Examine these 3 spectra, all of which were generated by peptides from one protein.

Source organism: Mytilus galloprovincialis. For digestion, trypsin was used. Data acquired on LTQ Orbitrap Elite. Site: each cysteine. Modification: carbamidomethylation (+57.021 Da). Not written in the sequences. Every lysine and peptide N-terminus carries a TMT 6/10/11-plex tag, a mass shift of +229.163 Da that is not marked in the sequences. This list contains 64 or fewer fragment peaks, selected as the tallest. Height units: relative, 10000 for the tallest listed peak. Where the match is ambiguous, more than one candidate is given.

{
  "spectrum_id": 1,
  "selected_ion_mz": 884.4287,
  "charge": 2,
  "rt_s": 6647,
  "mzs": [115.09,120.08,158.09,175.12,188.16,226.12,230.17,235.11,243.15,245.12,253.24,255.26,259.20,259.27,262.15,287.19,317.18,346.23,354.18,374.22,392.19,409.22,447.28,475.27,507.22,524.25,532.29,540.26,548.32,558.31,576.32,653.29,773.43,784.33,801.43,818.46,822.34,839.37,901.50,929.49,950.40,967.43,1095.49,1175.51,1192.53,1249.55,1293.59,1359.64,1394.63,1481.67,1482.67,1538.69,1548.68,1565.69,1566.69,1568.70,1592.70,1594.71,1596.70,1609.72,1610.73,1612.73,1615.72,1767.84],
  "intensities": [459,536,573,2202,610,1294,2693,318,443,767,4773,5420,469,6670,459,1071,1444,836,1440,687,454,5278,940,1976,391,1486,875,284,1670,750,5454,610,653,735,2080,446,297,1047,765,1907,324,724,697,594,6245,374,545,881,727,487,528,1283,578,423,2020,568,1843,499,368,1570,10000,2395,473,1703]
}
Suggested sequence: GSTTPQQWEDFSR
Match confidence: firm, 99%
Could also be: none close
Peak identities:
120.08 → immonium F
158.09 → y1-NH3
175.12 → y1
226.12 → int(PQ)
230.17 → whole tag
235.11 → int(FS)
245.12 → y2-NH3
259.20 → a1
262.15 → y2
287.19 → b1
346.23 → a2
354.18 → int(PQQ)
374.22 → b2
392.19 → y3-NH3
409.22 → y3
447.28 → a3
475.27 → b3
507.22 → y4-NH3
524.25 → y4
540.26 → int(PQQW)
548.32 → a4
558.31 → b4-H2O
576.32 → b4
653.29 → y5
773.43 → a6
784.33 → int(PQQWED)
801.43 → b6
822.34 → y6-NH3
839.37 → y6
901.50 → a7
929.49 → b7
950.40 → y7-NH3
967.43 → y7
1095.49 → y8
1175.51 → y9-NH3
1192.53 → y9
1293.59 → y10
1359.64 → b10
1394.63 → y11
1481.67 → y12
1482.67 → y12 M+1
1767.84 → prec

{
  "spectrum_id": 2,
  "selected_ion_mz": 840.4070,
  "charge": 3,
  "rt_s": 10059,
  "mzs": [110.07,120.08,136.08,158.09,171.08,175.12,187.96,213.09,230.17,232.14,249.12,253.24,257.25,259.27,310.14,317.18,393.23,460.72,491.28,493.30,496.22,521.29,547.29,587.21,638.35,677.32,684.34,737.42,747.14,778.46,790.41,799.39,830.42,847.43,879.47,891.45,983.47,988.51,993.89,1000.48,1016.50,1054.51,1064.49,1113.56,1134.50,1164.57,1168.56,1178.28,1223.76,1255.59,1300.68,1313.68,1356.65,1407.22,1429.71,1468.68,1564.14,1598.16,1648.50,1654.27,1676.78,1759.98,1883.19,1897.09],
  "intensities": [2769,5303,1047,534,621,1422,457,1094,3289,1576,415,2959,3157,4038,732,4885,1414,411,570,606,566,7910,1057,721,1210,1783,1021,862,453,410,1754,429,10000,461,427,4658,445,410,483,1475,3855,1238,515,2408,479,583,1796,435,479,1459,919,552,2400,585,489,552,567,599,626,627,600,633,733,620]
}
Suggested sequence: YQPPDWFTSNYTISTNAER
Match confidence: firm, 99%
Could also be: none close
Peak identities:
120.08 → immonium F
136.08 → immonium Y
158.09 → y1-NH3
175.12 → y1
213.09 → int(PD)
230.17 → whole tag
249.12 → int(FT)
310.14 → int(PPD)
393.23 → b1
493.30 → a2
496.22 → int(PPDW)
521.29 → b2
677.32 → y6
790.41 → y7
830.42 → b5
891.45 → y8
988.51 → a6
1016.50 → b6
1054.51 → y9
1168.56 → y10
1255.59 → y11
1356.65 → y12

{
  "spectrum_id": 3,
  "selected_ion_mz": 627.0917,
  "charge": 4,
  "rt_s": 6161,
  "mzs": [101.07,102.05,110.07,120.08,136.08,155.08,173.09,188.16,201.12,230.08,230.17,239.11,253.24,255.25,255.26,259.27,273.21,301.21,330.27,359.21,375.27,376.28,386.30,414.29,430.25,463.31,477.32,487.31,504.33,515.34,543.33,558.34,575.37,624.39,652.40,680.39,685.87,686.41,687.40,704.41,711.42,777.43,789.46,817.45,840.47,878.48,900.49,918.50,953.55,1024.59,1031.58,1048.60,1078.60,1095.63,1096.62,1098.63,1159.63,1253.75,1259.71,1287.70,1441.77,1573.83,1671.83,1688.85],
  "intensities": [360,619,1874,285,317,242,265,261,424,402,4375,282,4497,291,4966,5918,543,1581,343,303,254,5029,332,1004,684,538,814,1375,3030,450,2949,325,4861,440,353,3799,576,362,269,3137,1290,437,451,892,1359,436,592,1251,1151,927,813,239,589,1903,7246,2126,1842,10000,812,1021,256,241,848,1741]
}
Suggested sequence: EAIHHTLQQTANDLEAQK
Match confidence: firm, 99%
Could also be: none close
Peak identities:
101.07 → immonium Q
102.05 → immonium E
110.07 → immonium H
230.17 → whole tag
359.21 → b1
376.28 → y1
430.25 → b2
487.31 → y2-NH3
504.33 → y2
515.34 → a3
543.33 → b3
558.34 → y3-NH3
575.37 → y3
652.40 → a4
680.39 → b4
685.87 → b10-H2O++
686.41 → y4-H2O
704.41 → y4
789.46 → a5
817.45 → b5
900.49 → b6-H2O
918.50 → b6
1031.58 → b7
1259.71 → a9
1287.70 → b9
1441.77 → b11-H2O
1573.83 → b12
1671.83 → b13-NH3
1688.85 → b13

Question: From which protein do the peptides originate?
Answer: Tektin (MGAL_10B039022, A0A8B6CY60).

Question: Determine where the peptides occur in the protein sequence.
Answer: YQPPDWFTSNYTISTNAER (11-29), GSTTPQQWEDFSR (210-222), EAIHHTLQQTANDLEAQK (240-257).

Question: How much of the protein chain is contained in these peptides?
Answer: covered=50; length=422 residues; coverage=12%